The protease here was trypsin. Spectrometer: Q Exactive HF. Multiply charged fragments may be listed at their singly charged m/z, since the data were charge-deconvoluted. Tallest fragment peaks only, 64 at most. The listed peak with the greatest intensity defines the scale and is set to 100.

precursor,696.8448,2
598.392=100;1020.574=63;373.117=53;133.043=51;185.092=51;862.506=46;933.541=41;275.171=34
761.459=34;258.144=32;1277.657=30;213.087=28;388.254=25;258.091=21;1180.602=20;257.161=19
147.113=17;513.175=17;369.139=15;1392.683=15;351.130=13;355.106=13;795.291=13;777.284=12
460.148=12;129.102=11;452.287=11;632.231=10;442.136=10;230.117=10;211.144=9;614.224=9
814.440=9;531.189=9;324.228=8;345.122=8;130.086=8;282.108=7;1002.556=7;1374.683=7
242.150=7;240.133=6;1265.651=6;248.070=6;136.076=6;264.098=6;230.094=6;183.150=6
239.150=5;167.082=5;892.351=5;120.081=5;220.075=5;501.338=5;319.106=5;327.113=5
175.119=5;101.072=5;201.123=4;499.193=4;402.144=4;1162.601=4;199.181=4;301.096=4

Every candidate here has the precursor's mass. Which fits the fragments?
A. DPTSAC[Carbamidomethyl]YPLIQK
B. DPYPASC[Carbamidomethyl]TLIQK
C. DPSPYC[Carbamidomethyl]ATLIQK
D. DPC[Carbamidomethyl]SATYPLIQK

Answer: D (DPC[Carbamidomethyl]SATYPLIQK).

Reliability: 0.99
Fragment ions: 101.072 is imm Q, 129.102 is y(1)-H2O, 130.086 is y(1)-NH3, 133.043 is imm C(cam), 136.076 is imm Y, 147.113 is y(1), 183.150 is PL-CO internal, 185.092 is a(2), 211.144 is PL internal, 213.087 is b(2), 220.075 is C[Carbamidomethyl]S-CO internal, 230.094 is PC[Carbamidomethyl]-CO internal, 242.150 is IQ internal, 248.070 is C[Carbamidomethyl]S internal, 257.161 is y(2)-H2O, 258.091 is PC[Carbamidomethyl] internal, 258.144 is y(2)-NH3, 275.171 is y(2), 301.096 is C[Carbamidomethyl]SA-H2O internal, 319.106 is C[Carbamidomethyl]SA internal, 324.228 is PLI internal, 345.122 is a(3), 355.106 is b(3)-H2O, 373.117 is b(3), 388.254 is y(3), 442.136 is b(4)-H2O, 452.287 is PLIQ internal, 460.148 is b(4), 501.338 is y(4), 513.175 is b(5)-H2O, 531.189 is b(5), 598.392 is y(5), 614.224 is b(6)-H2O, 632.231 is b(6), 761.459 is y(6), 777.284 is b(7)-H2O, 795.291 is b(7), 862.506 is y(7), 892.351 is b(8), 933.541 is y(8), 1002.556 is y(9)-H2O, 1020.574 is y(9), 1162.601 is y(10)-H2O, 1180.602 is y(10), 1277.657 is y(11), 1392.683 is p